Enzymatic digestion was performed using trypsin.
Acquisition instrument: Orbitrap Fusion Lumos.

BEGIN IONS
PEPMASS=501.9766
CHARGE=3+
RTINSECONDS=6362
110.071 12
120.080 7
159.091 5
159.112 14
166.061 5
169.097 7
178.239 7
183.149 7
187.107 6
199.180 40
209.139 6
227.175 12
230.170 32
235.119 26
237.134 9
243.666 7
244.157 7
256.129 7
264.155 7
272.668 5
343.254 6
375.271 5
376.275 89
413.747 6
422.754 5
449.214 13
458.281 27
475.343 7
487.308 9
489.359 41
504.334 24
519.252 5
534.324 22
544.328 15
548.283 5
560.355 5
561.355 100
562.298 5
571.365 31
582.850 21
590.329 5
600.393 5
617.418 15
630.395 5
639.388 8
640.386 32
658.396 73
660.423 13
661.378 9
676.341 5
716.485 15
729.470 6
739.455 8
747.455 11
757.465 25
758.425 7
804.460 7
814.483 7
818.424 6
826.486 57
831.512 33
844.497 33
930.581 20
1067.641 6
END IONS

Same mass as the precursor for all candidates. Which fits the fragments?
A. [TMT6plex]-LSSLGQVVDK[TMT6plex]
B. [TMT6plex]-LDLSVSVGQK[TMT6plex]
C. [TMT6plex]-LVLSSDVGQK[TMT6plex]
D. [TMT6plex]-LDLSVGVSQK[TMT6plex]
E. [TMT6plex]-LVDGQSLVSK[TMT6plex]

Selected: B, [TMT6plex]-LDLSVSVGQK[TMT6plex].

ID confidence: 99%
Fragment matches:
mz,ion
376.275,y1
504.334,y2
561.355,y3
660.423,y4
747.455,y5
343.254,b1
458.281,b2
571.365,b3
658.396,b4
757.465,b5
844.497,b6
487.308,y2-NH3
244.157,y2-NH3++
544.328,y3-NH3
272.668,y3-NH3++
640.386,b4-H2O
739.455,b5-H2O
826.486,b6-H2O
729.470,a5
159.112,SV-CO internal
169.097,SV-H2O internal
187.107,SV internal
230.170,cleaved tag